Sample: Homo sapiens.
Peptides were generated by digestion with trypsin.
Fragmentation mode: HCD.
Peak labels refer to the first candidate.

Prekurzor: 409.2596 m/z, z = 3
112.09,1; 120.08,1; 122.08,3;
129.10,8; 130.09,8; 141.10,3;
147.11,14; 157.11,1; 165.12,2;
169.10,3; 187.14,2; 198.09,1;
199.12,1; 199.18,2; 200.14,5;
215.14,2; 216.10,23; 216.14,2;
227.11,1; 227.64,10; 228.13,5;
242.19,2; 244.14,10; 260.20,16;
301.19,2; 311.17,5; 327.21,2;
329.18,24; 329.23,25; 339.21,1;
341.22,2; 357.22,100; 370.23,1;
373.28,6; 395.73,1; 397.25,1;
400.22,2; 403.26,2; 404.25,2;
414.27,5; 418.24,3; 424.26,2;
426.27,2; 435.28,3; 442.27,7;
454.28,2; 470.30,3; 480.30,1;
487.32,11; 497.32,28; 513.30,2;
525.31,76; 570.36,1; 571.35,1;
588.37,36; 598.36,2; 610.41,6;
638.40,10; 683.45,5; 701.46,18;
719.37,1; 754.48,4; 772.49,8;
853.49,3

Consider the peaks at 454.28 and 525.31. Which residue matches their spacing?
The interval measures 71.03 and matches alanine (A), residue mass 71.04.

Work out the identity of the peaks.
147.11 (y1) | 260.20 (y2) | 373.28 (y3) | 187.14 (y3 2+) | 487.32 (y4) | 588.37 (y5) | 701.46 (y6) | 772.49 (y7) | 435.28 (y8 2+) | 244.14 (b2) | 357.22 (b3) | 454.28 (b4) | 227.64 (b4 2+) | 525.31 (b5) | 638.40 (b6) | 370.23 (b7 2+) | 853.49 (b8) | 129.10 (y1-H2O) | 130.09 (y1-NH3) | 242.19 (y2-H2O) | 470.30 (y4-NH3) | 570.36 (y5-H2O) | 571.35 (y5-NH3) | 683.45 (y6-H2O) | 754.48 (y7-H2O) | 426.27 (y8-H2O 2+) | 227.11 (b2-NH3) | 339.21 (b3-H2O) | 418.24 (b8-H2O 2+) | 216.14 (a2) | 329.23 (a3) | 497.32 (a5) | 403.26 (p-H2O 3+) | 141.10 (int. PA-CO) | 169.10 (int. PA) | 198.09 (int. TN-H2O) | 200.14 (int. NI-CO) | 215.14 (int. LT) | 216.10 (int. TN) | 228.13 (int. NI) | 311.17 (int. LTN-H2O) | 329.18 (int. LTN) | 341.22 (int. NII) | 400.22 (int. ALTN) | 442.27 (int. LTNI) | 112.09 (imm(R-NH3))

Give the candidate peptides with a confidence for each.
RSLPALTNIIK (very high, 99%)